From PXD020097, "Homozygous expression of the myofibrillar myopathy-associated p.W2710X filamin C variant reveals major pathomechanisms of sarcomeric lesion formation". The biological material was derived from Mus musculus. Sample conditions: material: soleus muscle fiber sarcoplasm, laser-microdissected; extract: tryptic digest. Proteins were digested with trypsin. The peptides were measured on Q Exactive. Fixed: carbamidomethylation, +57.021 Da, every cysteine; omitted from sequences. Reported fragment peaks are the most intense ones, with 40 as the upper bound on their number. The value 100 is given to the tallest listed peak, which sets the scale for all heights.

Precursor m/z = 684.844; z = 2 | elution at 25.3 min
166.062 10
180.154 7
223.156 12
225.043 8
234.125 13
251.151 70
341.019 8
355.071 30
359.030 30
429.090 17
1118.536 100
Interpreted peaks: 1118.54 [y9], 251.15 [b2 +LH], 223.16 [a2]
Proposed sequence: LHPEDFPEKEK [0.60]
Observed mass: 1367.673 Da